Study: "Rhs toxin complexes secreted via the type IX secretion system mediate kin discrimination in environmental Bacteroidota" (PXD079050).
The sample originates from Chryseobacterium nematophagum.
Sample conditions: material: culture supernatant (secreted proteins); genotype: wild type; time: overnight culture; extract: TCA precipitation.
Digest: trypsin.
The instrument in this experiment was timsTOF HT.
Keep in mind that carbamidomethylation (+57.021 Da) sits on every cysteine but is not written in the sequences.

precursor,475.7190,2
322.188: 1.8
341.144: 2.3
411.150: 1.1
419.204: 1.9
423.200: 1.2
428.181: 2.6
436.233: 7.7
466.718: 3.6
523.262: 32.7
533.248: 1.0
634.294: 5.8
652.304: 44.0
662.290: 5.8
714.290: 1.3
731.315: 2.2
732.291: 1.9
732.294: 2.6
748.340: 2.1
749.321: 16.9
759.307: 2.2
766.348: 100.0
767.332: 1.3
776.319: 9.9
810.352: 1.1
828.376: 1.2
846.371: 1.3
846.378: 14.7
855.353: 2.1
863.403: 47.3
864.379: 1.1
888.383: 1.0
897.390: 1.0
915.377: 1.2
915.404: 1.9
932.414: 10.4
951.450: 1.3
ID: SPNESNFR
Assignment confidence: 99%
Modified residues: none
Calculated monoisotopic mass: 949.4254 Da
Bonds covered: 7 of 7
Stretches of unproven order: none
Peak labels: [(322.188, "y2"), (436.233, "y3"), (523.262, "y4"), (652.304, "y5"), (766.348, "y6"), (863.403, "y7"), (428.181, "b4"), (776.319, "b7"), (419.204, "y3-NH3"), (634.294, "y5-H2O"), (748.340, "y6-H2O"), (749.321, "y6-NH3"), (846.371, "y7-NH3"), (423.200, "y7-H2O++"), (411.150, "b4-NH3"), (466.718, "precursor-H2O++"), (341.144, "int(PNE)")]